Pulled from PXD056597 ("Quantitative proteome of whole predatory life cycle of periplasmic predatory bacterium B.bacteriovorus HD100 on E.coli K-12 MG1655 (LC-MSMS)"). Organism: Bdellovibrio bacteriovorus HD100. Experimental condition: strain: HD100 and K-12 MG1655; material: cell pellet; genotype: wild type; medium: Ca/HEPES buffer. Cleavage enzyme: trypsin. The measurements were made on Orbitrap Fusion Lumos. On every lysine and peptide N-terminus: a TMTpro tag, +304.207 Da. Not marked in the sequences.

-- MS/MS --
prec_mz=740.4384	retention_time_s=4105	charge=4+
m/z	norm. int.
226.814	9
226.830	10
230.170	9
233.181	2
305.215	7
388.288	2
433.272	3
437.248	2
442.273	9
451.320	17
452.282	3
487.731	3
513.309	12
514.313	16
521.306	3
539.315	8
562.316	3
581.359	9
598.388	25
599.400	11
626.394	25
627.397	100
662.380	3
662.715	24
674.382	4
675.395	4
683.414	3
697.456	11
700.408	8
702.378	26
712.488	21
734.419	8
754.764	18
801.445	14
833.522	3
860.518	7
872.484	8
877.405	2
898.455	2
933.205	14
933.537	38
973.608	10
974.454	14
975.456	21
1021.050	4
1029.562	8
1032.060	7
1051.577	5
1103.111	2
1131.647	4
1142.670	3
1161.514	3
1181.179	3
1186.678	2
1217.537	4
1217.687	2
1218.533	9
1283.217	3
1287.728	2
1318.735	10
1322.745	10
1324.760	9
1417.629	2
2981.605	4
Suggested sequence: QEISKKDEDLYVFK
Assignment confidence: 99%
Other contenders: none found
PTMs: only the fixed ones
Elemental formula: C111[13C]28H224N22[15N]8O38
Theoretical neutral mass: 2957.7220 Da
Error: +0.8 ppm
Share of listed intensity explained: 24%
Source protein: CcpA protein (ccpA, Q6MPF1)
Measured neutral mass: 2957.724 Da
Order not fixed by the main ion series: S4-D7, E8-D9
What each peak is:
- 305.215: whole tag
- 433.272: b1
- 451.320: y1
- 562.316: b2
- 581.359: b7^3
- 598.388: y2
- 662.715: b9^3
- 675.395: b3
- 697.456: y3
- 700.408: b10^3
- 754.764: b11^3
- 860.518: y4
- 973.608: y5
- 1131.647: b11^2
- 1142.670: y11^2
- 1181.179: b12^2